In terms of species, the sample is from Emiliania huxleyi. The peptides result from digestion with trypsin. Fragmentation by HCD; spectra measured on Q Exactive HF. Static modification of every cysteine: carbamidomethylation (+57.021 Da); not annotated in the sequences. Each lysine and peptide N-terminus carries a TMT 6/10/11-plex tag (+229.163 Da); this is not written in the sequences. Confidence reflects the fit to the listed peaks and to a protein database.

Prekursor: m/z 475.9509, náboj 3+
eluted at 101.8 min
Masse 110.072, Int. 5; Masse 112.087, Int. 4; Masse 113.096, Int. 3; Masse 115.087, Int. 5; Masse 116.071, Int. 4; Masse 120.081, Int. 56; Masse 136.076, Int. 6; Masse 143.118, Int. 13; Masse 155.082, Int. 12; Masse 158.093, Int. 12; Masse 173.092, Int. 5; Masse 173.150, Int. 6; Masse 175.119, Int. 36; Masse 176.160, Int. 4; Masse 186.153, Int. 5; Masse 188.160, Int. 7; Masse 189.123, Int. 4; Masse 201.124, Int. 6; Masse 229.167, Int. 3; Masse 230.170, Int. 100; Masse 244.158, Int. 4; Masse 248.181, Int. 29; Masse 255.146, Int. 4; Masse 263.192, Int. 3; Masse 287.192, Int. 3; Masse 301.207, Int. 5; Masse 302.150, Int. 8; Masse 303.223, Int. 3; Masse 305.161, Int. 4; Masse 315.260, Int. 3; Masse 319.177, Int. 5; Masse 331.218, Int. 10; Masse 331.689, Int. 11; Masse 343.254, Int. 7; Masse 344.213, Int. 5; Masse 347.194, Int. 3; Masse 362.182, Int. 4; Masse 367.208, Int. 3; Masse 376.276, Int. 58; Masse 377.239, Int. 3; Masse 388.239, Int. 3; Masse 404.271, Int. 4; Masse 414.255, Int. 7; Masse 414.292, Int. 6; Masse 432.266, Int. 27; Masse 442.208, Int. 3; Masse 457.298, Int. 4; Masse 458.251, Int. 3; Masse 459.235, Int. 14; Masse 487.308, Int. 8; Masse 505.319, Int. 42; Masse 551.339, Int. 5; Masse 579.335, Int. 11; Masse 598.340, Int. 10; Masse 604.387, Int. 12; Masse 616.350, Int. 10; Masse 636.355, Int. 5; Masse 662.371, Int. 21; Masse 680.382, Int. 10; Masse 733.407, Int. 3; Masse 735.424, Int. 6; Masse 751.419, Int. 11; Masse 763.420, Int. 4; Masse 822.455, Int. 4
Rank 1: TTFTAAVEK (99%)
Modified residues: only the fixed ones | Calculated mass: 1424.8281 Da | Explained intensity: 59% | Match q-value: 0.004 | Observed mass: 1424.831 Da | Order not shown by the fragments: none
Fragment assignments:
Masse 110.072, Int. 5 [none]; Masse 112.087, Int. 4 [none]; Masse 113.096, Int. 3 [none]; Masse 115.087, Int. 5 [none]; Masse 116.071, Int. 4 [none]; Masse 120.081, Int. 56 [F immonium]; Masse 136.076, Int. 6 [none]; Masse 143.118, Int. 13 [none]; Masse 155.082, Int. 12 [int(TA-H2O)]; Masse 158.093, Int. 12 [none]; Masse 173.092, Int. 5 [int(TA)]; Masse 173.150, Int. 6 [none]; Masse 175.119, Int. 36 [none]; Masse 176.160, Int. 4 [none]; Masse 186.153, Int. 5 [none]; Masse 188.160, Int. 7 [none]; Masse 189.123, Int. 4 [none]; Masse 201.124, Int. 6 [none]; Masse 229.167, Int. 3 [none]; Masse 230.170, Int. 100 [intact tag]; Masse 244.158, Int. 4 [y_2-H2O^2]; Masse 248.181, Int. 29 [none]; Masse 255.146, Int. 4 [none]; Masse 263.192, Int. 3 [none]; Masse 287.192, Int. 3 [none]; Masse 301.207, Int. 5 [none]; Masse 302.150, Int. 8 [none]; Masse 303.223, Int. 3 [a_1]; Masse 305.161, Int. 4 [none]; Masse 315.260, Int. 3 [none]; Masse 319.177, Int. 5 [none]; Masse 331.218, Int. 10 [b_1]; Masse 331.689, Int. 11 [none]; Masse 343.254, Int. 7 [none]; Masse 344.213, Int. 5 [none]; Masse 347.194, Int. 3 [none]; Masse 362.182, Int. 4 [none]; Masse 367.208, Int. 3 [none]; Masse 376.276, Int. 58 [y_1]; Masse 377.239, Int. 3 [none]; Masse 388.239, Int. 3 [none]; Masse 404.271, Int. 4 [a_2]; Masse 414.255, Int. 7 [b_2-H2O]; Masse 414.292, Int. 6 [none]; Masse 432.266, Int. 27 [b_2]; Masse 442.208, Int. 3 [none]; Masse 457.298, Int. 4 [none]; Masse 458.251, Int. 3 [none]; Masse 459.235, Int. 14 [none]; Masse 487.308, Int. 8 [y_2-H2O]; Masse 505.319, Int. 42 [y_2]; Masse 551.339, Int. 5 [a_3]; Masse 579.335, Int. 11 [b_3]; Masse 598.340, Int. 10 [none]; Masse 604.387, Int. 12 [y_3]; Masse 616.350, Int. 10 [none]; Masse 636.355, Int. 5 [none]; Masse 662.371, Int. 21 [b_4-H2O]; Masse 680.382, Int. 10 [b_4]; Masse 733.407, Int. 3 [b_5-H2O]; Masse 735.424, Int. 6 [none]; Masse 751.419, Int. 11 [b_5]; Masse 763.420, Int. 4 [none]; Masse 822.455, Int. 4 [b_6]